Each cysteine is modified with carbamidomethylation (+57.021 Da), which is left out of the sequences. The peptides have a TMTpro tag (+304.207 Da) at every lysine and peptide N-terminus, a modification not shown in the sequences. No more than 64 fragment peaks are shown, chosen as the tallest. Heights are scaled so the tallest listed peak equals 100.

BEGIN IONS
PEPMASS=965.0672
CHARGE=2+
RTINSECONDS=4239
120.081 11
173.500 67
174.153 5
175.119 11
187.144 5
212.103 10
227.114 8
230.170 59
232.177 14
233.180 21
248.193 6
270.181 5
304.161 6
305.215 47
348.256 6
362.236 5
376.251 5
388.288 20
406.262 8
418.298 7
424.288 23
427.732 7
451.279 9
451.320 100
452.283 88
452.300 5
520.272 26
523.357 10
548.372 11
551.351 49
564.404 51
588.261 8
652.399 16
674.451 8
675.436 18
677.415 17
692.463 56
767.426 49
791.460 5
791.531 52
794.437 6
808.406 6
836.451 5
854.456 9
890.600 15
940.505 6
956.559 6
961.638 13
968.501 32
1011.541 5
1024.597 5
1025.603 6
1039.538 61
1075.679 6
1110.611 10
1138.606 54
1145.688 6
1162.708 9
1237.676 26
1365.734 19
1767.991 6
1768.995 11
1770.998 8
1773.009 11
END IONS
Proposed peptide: FVTDSNAVVQLK (0.99)
Elemental formula: C75[13C]14H147N17[15N]4O25 | Mass error: -1.5 ppm | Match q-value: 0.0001 | From protein: Cytoskeleton-associated protein 5 (Ckap5, A0A8I6ALB1) | Protein positions: 56-67 | Species: Rattus norvegicus | Observed mass: 1928.120 Da | Order not fixed by the main ion series: none
Marked peaks: 120.081 [Imm-F] | 270.181 [int(AVV)] | 305.215 [cleaved tag] | 424.288 [a1] | 451.320 [y1] | 452.283 [b1] | 523.357 [a2] | 551.351 [b2] | 564.404 [y2] | 652.399 [b3] | 674.451 [y3-18] | 675.436 [y3-17] | 692.463 [y3] | 767.426 [b4] | 791.531 [y4] | 836.451 [b5-18] | 854.456 [b5] | 890.600 [y5] | 940.505 [a6] | 956.559 [parent-17^2+] | 961.638 [y6] | 968.501 [b6] | 1011.541 [a7] | 1039.538 [b7] | 1075.679 [y7] | 1110.611 [a8] | 1138.606 [b8] | 1145.688 [y8-17] | 1162.708 [y8] | 1237.676 [b9] | 1365.734 [b10]

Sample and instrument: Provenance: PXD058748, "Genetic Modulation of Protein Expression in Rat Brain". The sample is from Rattus norvegicus. Experimental condition: material: whole brain. Peptides were generated by digestion with trypsin. The peptide ions were fragmented by HCD; the mass spectrometer was Orbitrap Fusion.